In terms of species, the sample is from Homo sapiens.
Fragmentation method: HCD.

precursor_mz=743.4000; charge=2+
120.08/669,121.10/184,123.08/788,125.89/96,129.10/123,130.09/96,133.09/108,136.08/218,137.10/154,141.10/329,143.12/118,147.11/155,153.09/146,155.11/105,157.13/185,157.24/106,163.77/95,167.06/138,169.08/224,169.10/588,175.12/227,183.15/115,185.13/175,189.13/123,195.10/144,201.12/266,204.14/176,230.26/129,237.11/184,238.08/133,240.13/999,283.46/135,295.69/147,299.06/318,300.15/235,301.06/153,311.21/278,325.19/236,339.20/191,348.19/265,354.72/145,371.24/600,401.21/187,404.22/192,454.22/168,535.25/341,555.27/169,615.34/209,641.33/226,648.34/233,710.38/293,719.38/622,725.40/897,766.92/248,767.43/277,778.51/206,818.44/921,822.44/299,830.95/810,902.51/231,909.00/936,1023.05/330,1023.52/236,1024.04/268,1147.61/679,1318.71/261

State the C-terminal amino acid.
The residue is lysine (K).

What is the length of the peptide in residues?
15 residues.

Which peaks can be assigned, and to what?
147.11	y1
204.14	y2
404.22	y4
535.25	y5
648.34	y6
719.38	y7
818.44	y8
1147.61	y11
169.10	b2
240.13	b3
339.20	b4
555.27	b6
767.43	b8
129.10	y1-H2O
130.09	y1-NH3
401.21	y8-NH3²⁺
141.10	a2
311.21	a4

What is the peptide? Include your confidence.
PAAVDTIVAIMAEGK
Conf.: near certain, 99%